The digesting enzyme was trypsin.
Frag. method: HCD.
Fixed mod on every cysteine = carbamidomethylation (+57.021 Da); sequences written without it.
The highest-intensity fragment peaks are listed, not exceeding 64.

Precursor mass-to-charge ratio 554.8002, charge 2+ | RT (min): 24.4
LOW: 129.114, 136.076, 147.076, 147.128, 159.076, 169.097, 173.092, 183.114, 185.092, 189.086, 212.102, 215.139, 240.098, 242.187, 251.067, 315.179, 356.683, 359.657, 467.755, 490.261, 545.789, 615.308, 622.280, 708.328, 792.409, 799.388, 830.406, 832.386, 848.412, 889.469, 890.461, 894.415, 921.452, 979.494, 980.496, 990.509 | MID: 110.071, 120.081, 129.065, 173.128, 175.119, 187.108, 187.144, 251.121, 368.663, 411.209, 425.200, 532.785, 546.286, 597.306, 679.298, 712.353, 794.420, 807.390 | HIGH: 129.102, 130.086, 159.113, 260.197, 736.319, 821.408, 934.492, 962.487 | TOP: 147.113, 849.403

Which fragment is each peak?
imm F = 120.081, y1-H2O = 129.102, imm R = 129.114, y1-NH3 = 130.086, y1 = 147.113, b2 = 159.076, y2-H2O = 242.187, y2 = 260.197, b3 = 315.179, b7-H2O(2+) = 359.657, b7(2+) = 368.663, p-H2O(2+) = 545.789, p-NH3(2+) = 546.286, b5 = 622.280, b6 = 679.298, a7 = 708.328, b7 = 736.319, y7 = 794.420, a8 = 821.408, b8 = 849.403, a9 = 934.492, b9 = 962.487

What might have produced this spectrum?
TGRFCGGLIK (99%)